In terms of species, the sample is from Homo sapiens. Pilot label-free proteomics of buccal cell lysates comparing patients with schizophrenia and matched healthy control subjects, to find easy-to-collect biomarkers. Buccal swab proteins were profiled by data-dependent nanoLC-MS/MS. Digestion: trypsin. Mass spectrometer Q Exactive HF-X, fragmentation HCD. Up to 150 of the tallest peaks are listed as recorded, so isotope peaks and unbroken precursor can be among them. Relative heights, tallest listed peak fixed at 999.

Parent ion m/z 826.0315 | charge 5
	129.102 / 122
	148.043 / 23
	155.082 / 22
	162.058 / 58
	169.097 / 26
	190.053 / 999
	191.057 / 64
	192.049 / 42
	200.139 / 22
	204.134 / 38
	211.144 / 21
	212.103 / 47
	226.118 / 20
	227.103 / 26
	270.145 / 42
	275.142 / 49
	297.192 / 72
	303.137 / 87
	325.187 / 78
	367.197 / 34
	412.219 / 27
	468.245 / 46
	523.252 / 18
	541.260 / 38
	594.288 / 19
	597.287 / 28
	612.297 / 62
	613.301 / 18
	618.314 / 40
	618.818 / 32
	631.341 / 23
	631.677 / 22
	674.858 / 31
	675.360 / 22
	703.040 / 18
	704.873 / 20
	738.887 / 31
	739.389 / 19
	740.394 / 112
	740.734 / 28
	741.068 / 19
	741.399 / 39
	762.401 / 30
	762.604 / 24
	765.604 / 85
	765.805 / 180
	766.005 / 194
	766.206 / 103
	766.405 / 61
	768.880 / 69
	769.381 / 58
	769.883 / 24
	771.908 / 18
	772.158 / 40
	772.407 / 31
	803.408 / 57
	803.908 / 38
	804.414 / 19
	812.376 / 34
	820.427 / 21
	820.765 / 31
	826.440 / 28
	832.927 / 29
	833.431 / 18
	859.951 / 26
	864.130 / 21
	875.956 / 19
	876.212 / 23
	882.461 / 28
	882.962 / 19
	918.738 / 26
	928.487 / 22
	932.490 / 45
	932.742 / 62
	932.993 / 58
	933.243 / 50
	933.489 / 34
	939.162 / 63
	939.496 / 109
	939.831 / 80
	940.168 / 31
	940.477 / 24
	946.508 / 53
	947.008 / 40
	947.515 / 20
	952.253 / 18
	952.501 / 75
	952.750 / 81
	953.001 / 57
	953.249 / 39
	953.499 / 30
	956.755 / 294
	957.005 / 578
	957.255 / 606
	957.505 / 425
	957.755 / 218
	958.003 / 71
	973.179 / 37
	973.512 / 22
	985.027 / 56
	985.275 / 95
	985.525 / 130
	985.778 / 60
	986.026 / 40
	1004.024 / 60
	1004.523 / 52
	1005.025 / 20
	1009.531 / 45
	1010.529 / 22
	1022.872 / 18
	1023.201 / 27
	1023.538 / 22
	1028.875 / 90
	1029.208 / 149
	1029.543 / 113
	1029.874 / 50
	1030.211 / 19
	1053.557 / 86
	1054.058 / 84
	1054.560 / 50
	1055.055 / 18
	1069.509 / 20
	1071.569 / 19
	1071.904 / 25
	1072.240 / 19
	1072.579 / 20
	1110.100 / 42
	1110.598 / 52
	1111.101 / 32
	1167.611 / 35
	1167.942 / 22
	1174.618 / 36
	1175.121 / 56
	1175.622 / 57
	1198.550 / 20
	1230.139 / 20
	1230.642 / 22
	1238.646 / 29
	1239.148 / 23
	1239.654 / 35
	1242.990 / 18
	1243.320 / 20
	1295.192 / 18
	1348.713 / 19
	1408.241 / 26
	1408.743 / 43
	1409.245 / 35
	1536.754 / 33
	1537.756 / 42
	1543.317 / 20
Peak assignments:
* 129.102 = y1-H2O
* 162.058 = a1
* 190.053 = b1
* 191.057 = b1+i
* 204.134 = y2
* 212.103 = int PGG
* 270.145 = int PAT
* 275.142 = a2
* 297.192 = int AKP
* 303.137 = b2
* 325.187 = int IPGG
* 367.197 = y3
* 412.219 = int PGGLS
* 468.245 = y4
* 541.260 = int PGGLSE
* 597.287 = y5
* 631.341 = y16^3
* 631.677 = y16^3+i
* 740.394 = y19^3
* 740.734 = y19^3+i
* 741.068 = y19^3+2i
* 741.399 = y19^3+3i
* 765.604 = y35^5
* 765.805 = y35^5+i
* 766.005 = y35^5+2i
* 766.206 = y35^5+3i
* 768.880 = y13^2
* 769.381 = y13^2+i
* 769.883 = y13^2+2i
* 812.376 = y7
* 832.927 = y14^2
* 833.431 = y14^2+i
* 882.461 = y15^2
* 882.962 = y15^2+i
* 939.162 = b26^3
* 939.496 = b26^3+i
* 939.831 = b26^3+2i
* 940.168 = b26^3+3i
* 940.477 = y8
* 946.508 = y16^2
* 947.008 = y16^2+i
* 947.515 = y16^2+2i
* 1004.024 = y17^2
* 1004.523 = y17^2+i
* 1005.025 = y17^2+2i
* 1028.875 = y27^3
* 1029.208 = y27^3+i
* 1029.543 = y27^3+2i
* 1029.874 = y27^3+3i
* 1053.557 = y18^2
* 1054.058 = y18^2+i
* 1054.560 = y18^2+2i
* 1055.055 = y18^2+3i
* 1069.509 = y9
* 1071.569 = y28^3
* 1071.904 = y28^3+i
* 1072.240 = y28^3+2i
* 1072.579 = y28^3+3i
* 1110.100 = y19^2
* 1110.598 = y19^2+i
* 1111.101 = y19^2+2i
* 1174.618 = y20^2
* 1175.121 = y20^2+i
* 1175.622 = y20^2+2i
* 1198.550 = y10
* 1230.139 = y21-NH3^2
* 1230.642 = y21-NH3^2+i
* 1238.646 = y21^2
* 1239.148 = y21^2+i
* 1239.654 = y21^2+2i
* 1242.990 = y34^3
* 1243.320 = y34^3+i
* 1295.192 = y22^2
* 1408.241 = b26^2
* 1408.743 = b26^2+i
* 1409.245 = b26^2+2i
* 1536.754 = y13
* 1537.756 = b15
Ranking:
1. (+42.01)-M(+15.99)IPGGLSEAKPATPEIQEIVDKVKPQLEEKTNETYGK | 99%
Modified residues: acetylation on the N-terminus and oxidation on M1
Theoretical neutral mass: 4125.1191 Da
Mass error: +0.5 ppm
Matched intensity: 52%
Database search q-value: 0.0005
Measured neutral mass: 4125.121 Da